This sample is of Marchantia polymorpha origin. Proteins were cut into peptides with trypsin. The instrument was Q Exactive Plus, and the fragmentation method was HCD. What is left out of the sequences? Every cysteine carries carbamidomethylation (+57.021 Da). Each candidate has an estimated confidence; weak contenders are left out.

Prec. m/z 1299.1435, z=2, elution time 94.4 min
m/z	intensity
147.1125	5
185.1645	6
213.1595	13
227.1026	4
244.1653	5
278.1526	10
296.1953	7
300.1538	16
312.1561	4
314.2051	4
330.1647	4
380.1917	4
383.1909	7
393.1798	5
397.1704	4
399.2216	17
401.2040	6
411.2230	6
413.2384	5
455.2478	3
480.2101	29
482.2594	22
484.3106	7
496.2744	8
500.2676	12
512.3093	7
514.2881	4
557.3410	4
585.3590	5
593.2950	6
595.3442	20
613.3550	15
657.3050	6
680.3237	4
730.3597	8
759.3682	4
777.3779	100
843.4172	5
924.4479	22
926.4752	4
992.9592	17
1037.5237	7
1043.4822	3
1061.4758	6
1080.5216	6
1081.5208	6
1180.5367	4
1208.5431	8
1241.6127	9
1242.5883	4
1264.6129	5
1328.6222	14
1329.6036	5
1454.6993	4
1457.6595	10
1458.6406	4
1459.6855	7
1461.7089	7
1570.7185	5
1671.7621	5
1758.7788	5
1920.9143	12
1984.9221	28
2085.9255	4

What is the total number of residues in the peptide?
Its length is 24 residues.

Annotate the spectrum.
147.11 (y1) | 278.15 (y2) | 393.18 (y3) | 480.21 (y4) | 593.30 (y5) | 680.32 (y6) | 777.38 (y7) | 924.45 (y8) | 1037.52 (y9) | 1328.62 (y12) | 1457.66 (y13) | 1984.92 (y18) | 992.96 (y18^2) | 1043.48 (y19^2) | 213.16 (b2) | 399.22 (b4) | 512.31 (b5) | 613.36 (b6) | 926.48 (b9) | 759.37 (y7-H2O) | 1264.61 (y12-CH4SO) | 1920.91 (y18-CH4SO) | 595.34 (b6-H2O) | 185.16 (a2) | 484.31 (a5) | 585.36 (a6) | 227.10 (int PE) | 300.15 (int LAD) | 312.16 (int DLT-H2O) | 330.16 (int DLT) | 401.20 (int ADLT) | 413.24 (int LADL) | 657.31 (int PESTLE)

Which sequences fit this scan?
VLADLTPESTLESGM(ox)LFPSISDMK (confidence 99%)

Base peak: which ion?
The peak at m/z 777.3779 is assigned to y7, which represents the last 7 residues (PSISDMK), charge 1+.

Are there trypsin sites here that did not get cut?
There are none.

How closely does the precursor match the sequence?
The calculated m/z equals 1299.1399; accordingly, the error equals +2.8 ppm.

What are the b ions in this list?
b2, b4, b5, b6 and b9.